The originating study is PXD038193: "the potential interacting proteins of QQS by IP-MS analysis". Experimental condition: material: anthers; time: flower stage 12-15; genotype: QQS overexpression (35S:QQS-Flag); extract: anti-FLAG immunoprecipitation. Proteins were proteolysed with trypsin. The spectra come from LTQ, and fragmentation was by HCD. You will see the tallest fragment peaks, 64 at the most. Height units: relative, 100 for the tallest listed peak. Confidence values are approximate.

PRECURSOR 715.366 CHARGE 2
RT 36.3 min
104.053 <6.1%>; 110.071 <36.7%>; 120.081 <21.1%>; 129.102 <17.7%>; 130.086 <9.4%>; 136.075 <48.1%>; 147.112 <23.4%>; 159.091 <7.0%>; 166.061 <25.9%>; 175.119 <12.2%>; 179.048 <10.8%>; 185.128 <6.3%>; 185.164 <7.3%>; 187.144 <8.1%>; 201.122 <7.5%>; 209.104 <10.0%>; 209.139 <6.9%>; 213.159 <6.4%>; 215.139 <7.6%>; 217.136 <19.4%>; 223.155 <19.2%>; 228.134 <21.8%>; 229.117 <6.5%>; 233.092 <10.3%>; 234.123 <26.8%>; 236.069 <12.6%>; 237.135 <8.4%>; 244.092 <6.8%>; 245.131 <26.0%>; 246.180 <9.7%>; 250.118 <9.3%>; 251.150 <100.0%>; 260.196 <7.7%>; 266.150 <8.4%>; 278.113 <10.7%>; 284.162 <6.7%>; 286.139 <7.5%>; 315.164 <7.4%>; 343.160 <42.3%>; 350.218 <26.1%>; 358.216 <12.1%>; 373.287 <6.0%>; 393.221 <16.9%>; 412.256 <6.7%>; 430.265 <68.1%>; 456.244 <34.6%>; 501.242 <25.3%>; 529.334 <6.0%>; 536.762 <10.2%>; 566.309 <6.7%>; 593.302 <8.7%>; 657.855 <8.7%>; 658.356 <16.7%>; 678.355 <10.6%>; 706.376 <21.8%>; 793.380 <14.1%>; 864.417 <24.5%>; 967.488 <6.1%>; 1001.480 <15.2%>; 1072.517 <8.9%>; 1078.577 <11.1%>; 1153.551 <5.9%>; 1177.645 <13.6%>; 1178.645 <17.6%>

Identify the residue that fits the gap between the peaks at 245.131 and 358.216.
Measured gap 113.085 versus residue mass 113.084: a match to leucine or isoleucine (L/I).

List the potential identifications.
* MLLAHADAVDAFR, almost certain

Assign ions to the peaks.
104.05 is imm M, 110.07 is imm H, 120.08 is imm F, 175.12 is y1, 217.14 is a2, 245.13 is b2, 286.14 is int. DAV, 358.22 is b3, 393.22 is y3, 501.24 is y9++, 536.76 is y10++, 566.31 is b5, 593.30 is y11++, 678.36 is y6, 793.38 is y7, 864.42 is y8, 1001.48 is y9, 1072.52 is y10